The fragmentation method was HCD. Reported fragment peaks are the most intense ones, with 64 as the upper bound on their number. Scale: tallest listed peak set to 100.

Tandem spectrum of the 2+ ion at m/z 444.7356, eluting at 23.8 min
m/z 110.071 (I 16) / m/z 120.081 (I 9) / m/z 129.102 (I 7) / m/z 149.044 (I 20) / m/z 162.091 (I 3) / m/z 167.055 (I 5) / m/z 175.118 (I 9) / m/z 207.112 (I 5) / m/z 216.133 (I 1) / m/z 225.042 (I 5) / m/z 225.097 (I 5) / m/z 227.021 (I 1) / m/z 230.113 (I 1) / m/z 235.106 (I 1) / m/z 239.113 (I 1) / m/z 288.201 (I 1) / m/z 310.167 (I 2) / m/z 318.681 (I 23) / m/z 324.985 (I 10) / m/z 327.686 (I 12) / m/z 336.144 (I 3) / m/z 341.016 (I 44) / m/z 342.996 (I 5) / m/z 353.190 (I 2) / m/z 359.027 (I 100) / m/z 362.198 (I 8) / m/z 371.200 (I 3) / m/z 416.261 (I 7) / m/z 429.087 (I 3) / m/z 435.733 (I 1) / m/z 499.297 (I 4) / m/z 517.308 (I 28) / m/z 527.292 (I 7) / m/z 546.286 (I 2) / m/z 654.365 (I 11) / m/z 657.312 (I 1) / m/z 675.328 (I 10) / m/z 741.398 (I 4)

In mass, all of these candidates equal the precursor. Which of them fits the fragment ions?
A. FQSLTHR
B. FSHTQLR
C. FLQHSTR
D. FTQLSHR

B
Match counts for b and y ions: 3 for A, 9 for B, 3 for C and 3 for D.

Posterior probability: 0.99
Ions assigned: 110.071 -> imm. H, 120.081 -> imm. F, 175.118 -> y1, 207.112 -> a2, 235.106 -> b2, 288.201 -> y2, 318.681 -> y5-H2O²⁺, 327.686 -> y5²⁺, 362.198 -> y6-H2O²⁺, 371.200 -> y6²⁺, 416.261 -> y3, 435.733 -> precursor-H2O²⁺, 499.297 -> y4-H2O, 517.308 -> y4, 654.365 -> y5, 741.398 -> y6